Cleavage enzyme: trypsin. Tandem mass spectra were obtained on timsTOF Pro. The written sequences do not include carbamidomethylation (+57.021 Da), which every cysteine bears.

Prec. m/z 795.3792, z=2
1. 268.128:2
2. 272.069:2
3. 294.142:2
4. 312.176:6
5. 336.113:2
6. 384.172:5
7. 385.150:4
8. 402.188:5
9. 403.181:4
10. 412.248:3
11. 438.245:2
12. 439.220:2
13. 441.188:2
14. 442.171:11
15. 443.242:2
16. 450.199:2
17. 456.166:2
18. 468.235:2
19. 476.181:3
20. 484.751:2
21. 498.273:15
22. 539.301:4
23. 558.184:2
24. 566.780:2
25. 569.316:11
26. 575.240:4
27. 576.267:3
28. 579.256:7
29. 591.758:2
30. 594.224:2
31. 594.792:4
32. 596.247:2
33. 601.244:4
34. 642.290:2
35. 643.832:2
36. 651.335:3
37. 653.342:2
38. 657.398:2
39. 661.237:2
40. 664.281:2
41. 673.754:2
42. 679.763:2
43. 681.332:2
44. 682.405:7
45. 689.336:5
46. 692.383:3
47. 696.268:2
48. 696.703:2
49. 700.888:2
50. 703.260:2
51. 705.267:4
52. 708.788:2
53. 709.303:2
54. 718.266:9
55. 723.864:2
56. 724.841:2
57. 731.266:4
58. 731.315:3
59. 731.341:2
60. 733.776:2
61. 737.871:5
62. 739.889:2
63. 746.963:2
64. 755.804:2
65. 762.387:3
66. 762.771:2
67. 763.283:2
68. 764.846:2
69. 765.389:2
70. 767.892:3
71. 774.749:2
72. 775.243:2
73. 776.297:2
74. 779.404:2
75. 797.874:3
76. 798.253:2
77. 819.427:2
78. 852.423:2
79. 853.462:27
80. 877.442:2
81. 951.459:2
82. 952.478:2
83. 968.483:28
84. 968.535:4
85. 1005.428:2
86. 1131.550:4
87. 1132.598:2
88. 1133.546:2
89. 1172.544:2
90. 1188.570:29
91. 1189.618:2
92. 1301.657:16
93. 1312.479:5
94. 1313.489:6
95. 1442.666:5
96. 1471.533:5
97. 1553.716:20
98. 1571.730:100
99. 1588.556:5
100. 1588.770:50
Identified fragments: 312.176 (y2 +HR), 498.273 (y4 +SV), 569.316 (y5 +A), 682.405 (y6 +L), 853.462 (y8 +GN), 968.483 (y9 +D), 484.751 (y9 2+), 1131.550 (y10 +Y), 1188.570 (y11 +G), 594.792 (y11 2+), 1301.657 (y12 +L), 651.335 (y12 2+), 731.341 (y13 2+ +C), 402.188 (b3 +QCL), 779.404 (y7-NH3), 951.459 (y9-NH3), 272.069 (b2-NH3), 384.172 (b3-H2O), 385.150 (b3-NH3), 441.188 (b4-H2O), 442.171 (b4-NH3), 776.297 (b7-H2O)
Best match: QCLGYDGNLASVHR - 99%
Formula: C66H104N22O22S | Theoretical neutral mass: 1588.7416 Da | Mass error: +1.4 ppm | Share of listed intensity explained: 34% | Cleavages seen: 10 of 13 | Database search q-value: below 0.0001 | Neutral mass: 1588.744 Da